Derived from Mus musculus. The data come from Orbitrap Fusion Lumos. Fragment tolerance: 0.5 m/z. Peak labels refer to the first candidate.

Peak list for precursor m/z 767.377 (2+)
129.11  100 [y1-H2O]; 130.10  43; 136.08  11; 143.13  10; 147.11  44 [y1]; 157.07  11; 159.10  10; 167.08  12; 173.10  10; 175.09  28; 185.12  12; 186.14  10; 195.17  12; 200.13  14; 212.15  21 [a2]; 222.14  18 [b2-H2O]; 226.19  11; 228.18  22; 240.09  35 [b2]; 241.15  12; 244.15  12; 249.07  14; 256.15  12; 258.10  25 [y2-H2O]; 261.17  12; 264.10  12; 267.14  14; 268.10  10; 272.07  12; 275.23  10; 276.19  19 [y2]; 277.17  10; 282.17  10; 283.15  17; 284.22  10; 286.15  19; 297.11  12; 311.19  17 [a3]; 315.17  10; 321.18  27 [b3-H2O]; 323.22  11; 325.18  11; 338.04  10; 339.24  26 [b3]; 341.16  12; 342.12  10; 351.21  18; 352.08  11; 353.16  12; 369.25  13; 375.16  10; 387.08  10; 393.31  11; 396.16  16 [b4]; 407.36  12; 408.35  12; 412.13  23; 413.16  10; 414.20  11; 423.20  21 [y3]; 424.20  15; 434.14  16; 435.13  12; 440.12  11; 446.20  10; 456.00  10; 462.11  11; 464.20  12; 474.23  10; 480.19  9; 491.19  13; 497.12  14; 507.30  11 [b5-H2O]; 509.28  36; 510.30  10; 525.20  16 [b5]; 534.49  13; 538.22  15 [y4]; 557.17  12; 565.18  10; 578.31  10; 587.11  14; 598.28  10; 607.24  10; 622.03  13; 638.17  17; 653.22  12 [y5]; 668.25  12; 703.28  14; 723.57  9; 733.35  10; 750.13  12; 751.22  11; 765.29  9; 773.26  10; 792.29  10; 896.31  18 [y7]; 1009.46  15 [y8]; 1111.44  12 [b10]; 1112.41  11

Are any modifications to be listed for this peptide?
Yes, this peptide has ammonia loss on the N-terminus.

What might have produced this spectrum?
[Ammonia-loss]-QKVGELKDDDFEK (0.99)

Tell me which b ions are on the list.
b2, b3, b4, b5 and b10.

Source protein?
Dual specificity mitogen-activated protein kinase kinase 1 (Map2k1, P31938), residues 58 to 70.

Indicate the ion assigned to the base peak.
Identity of m/z 129.11: y1-H2O - the last residue (K), charge 1+ after loss of water.

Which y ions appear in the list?
y1, y2, y3, y4, y5, y7 and y8.